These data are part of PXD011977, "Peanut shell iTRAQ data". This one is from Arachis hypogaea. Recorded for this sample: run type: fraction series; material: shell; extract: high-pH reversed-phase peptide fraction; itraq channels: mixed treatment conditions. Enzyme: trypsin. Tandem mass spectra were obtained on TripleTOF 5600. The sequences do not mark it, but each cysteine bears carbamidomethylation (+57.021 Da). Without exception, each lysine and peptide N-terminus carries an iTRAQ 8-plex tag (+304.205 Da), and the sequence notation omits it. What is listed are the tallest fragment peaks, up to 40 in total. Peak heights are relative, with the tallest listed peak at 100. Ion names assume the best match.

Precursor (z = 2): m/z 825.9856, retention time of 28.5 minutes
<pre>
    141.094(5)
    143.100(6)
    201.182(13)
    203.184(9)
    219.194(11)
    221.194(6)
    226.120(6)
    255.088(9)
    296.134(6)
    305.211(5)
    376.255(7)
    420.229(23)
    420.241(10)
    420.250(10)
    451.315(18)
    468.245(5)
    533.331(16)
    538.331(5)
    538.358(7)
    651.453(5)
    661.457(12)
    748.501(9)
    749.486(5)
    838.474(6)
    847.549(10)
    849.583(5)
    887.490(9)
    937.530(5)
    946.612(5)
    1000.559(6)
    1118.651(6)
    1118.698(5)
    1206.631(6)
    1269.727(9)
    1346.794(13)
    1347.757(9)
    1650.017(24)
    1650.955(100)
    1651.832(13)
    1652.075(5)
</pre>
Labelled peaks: 305.21: intact tag; 420.24: b1; 451.32: y1; 533.33: b2; 538.36: y2; 887.49: b5; 1000.56: b6; 1118.65: y7
Proposed sequence: DLPQELLSK
Estimated probability: 99%
Other contenders: none in contention
Calculated mass: 1649.9813 Da
Cleavages seen: 6 of 8
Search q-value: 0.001
Protein: allene-oxide cyclase (Ahy_B10g105960, A0A444X9B6)
Residues: 213-221
Taxon: Arachis hypogaea